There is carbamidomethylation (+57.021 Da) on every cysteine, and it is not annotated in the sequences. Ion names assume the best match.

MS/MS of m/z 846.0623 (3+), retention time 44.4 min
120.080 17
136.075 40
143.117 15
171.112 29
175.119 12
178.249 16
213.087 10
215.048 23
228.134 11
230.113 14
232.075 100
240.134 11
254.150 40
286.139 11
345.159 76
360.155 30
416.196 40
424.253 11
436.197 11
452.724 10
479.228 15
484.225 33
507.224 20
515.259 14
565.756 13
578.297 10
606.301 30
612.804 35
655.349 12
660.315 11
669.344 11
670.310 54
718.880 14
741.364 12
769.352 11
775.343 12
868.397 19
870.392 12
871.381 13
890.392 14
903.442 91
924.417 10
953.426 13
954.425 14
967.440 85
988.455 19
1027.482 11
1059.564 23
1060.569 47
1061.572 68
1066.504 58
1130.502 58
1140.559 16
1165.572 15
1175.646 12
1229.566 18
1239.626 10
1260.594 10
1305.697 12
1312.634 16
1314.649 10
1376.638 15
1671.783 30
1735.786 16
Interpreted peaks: y1 175.12; y3 436.20; y5 670.31; y7 870.39; y8 967.44; y8++ 484.23; y9 1130.50; y9++ 565.76; y10 1229.57; y11 1376.64; y14 1735.79; y14++ 868.40; b2 232.08; b3 345.16; b4 416.20; b5 515.26; y8-CH4SO 903.44; y9-CH4SO 1066.50; y10-CH4SO 1165.57; y11-CH4SO 1312.63; y14-CH4SO 1671.78; internal AV-CO 143.12; internal AV 171.11; internal PD 213.09; internal AVG 228.13; internal TQ 230.11; internal PDF 360.16; internal PDFF 507.22; internal PDFFVY 769.35; immonium F 120.08; immonium Y 136.08
Suggested sequence: ACIAVGTQPDFFVYPGE(me)PHNM(ox)R, 85%; else something else, 15%
PTMs: methylation on E17 and oxidation on M21; Molecular formula: C113H166N30O33S2; Monoisotopic mass: 2535.1675 Da; Error: -1.0 ppm; Explained intensity: 62%; Stretches of unproven order: A1-C2, G6-Q8, P9-F11, G16-E17, P18-H19, N20-M21

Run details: The material is from Prevotella intermedia ATCC 25611 = DSM 20706. Recorded for this sample: strain: ATCC 25611. The digestion used trypsin. Instrument | Orbitrap Fusion Lumos.